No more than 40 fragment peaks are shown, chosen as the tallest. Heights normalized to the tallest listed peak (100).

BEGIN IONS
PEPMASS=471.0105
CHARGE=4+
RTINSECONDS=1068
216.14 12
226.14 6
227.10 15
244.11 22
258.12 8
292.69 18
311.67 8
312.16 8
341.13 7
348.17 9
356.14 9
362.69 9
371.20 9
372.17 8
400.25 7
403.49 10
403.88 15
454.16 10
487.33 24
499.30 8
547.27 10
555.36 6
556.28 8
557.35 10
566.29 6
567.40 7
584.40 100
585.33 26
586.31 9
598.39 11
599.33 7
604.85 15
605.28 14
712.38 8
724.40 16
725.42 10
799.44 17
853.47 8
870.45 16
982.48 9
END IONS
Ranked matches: {"AGELKVVN(+0.98)GAAASQPPSKR": "40%"}
Fragment matches: [(584.40, "y5+"), (487.33, "y4+"), (292.69, "y5++"), (799.44, "y7+"), (870.45, "y8+"), (598.39, "b6+"), (371.20, "b4+"), (499.30, "b5+"), (853.47, "y8-NH3+"), (712.38, "y6+"), (258.12, "b3+"), (400.25, "y7++"), (567.40, "y5-NH3+"), (566.29, "y5-H2O+")]

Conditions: Species sampled: Homo sapiens. Sample details: strain: HEK293A; material: cells; genotype: co-transfected NTD-RRP1B and CTD-PP1g split TurboID; treatment: biotin labeling; time: 4 h biotin labeling; extract: streptavidin affinity purification, on-bead digestion. Digestion of the proteins employed trypsin. The instrument was LTQ Orbitrap, and the fragmentation method was HCD. Expect fragment mass errors of up to 0.5 m/z.